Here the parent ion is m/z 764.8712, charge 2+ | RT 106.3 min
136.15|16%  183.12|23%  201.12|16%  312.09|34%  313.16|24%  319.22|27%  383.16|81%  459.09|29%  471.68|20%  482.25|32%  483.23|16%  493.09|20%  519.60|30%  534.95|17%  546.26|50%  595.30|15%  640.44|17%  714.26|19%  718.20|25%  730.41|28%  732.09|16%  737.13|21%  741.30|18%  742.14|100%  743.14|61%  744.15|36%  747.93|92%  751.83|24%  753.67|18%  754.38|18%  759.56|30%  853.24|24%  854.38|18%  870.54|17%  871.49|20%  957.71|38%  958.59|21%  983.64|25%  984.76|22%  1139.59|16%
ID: [Gln->pyro-Glu]-QAEAYLQFLYGDK
Reliability: 99%
Formula: C72H101N15O22; Calculated mass: 1527.7246 Da; Error: +2.1 ppm; Matched intensity: 27%; Cleavages seen: 8 of 12; Order taken from the database: Q1-A2, Q7-F8, G11-K13
Labelled peaks: 319.22 = y3, 482.25 = y4, 595.30 = y5, 870.54 = y7, 983.64 = y8, 183.12 = b2, 312.09 = b3, 383.16 = b4, 546.26 = b5, 136.15 = imm Y

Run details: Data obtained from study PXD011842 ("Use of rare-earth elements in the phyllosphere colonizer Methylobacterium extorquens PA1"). Sample: Methylorubrum extorquens PA1. Experimental condition: strain: PA1; material: bacterial cells; setting: in planta (Arabidopsis thaliana phyllosphere). Digestion protease: trypsin. Instrument and fragmentation method: Orbitrap Fusion, HCD. Fragment masses are of low resolution, good to about 0.5 m/z.